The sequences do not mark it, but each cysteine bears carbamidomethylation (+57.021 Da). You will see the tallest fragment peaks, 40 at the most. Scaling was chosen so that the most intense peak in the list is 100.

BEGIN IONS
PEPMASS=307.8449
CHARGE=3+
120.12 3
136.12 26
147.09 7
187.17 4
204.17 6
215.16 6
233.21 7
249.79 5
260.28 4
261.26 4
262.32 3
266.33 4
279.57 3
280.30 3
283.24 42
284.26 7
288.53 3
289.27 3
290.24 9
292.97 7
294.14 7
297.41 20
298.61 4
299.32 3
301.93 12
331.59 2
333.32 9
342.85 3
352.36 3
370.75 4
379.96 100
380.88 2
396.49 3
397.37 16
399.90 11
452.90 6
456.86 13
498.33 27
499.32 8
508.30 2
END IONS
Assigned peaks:
y1	147.09
y2	260.28
y3	397.37
y4	498.33
y6^2	379.96
y5-H2O^2	297.41
a2	283.24
p-H2O^3	301.93
imm(F)	120.12
imm(Y)	136.12
y4+i	499.32
Candidate peptides:
* YFITHLK (98%)
Monoisotopic mass: 920.5120 Da
Mass error: +1.0 ppm
Cleavages seen: 5 of 6

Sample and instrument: The sample was taken from Magallana gigas. Experimental condition: material: gill mitochondria; extract: phosphoprotein-enriched mitochondrial proteins. Enzymatic digestion was performed using trypsin. The fragment scans are low resolution (about ±0.5 m/z).